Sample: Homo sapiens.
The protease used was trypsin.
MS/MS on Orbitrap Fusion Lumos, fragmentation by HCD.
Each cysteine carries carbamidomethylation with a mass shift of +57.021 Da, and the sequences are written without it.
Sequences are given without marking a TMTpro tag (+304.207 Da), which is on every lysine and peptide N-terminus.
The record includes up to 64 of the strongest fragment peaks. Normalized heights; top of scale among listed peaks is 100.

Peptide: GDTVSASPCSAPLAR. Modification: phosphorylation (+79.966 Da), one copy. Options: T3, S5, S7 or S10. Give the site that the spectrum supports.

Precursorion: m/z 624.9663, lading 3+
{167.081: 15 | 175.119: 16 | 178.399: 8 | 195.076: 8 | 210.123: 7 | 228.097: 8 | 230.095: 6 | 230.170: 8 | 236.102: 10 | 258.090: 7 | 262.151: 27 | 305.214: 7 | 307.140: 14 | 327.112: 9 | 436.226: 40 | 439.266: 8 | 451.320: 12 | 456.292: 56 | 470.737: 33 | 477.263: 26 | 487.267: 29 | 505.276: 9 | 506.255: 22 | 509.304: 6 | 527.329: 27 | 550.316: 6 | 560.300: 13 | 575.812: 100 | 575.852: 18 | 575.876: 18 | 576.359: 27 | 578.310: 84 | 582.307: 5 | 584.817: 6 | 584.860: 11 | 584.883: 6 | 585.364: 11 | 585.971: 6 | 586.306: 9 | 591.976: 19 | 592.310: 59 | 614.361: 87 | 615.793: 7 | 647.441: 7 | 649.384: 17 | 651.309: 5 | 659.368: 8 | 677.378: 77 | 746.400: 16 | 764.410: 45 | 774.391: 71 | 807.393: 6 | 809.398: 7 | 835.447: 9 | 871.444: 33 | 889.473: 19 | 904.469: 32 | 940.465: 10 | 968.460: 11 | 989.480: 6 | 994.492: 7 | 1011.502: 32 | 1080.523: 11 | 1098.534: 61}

With the modification at S7, the peptide reads GDTVSAS[Phospho]PCSAPLAR. For b5 at 764.410 and b6 at 835.447, S7 gives a match and placement on S5 gives none. y8++ at 436.226, y6 at 614.361 and y7 at 774.391: consistent with S7, not with S10. Modification at S7 explains b3 at 578.310, b4 at 677.378 and b5 at 764.410; modification at T3 does not.

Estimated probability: 99%
Identified fragments: 175.119 y1, 230.095 PC-CO internal, 258.090 PC internal, 305.214 tag ion, 436.226 y8++, 439.266 y4-NH3, 456.292 y4, 470.737 y9-H3PO4++, 477.263 b2, 506.255 y10-H3PO4++, 527.329 y5, 550.316 a3, 560.300 b3-H2O, 578.310 b3, 592.310 precursor-H3PO4+++, 614.361 y6, 649.384 a4, 659.368 b4-H2O, 677.378 b4, 746.400 b5-H2O, 764.410 b5, 774.391 y7, 835.447 b6, 871.444 y8, 904.469 b7-H3PO4, 940.465 y9-H3PO4, 1011.502 y10-H3PO4, 1098.534 y11-H3PO4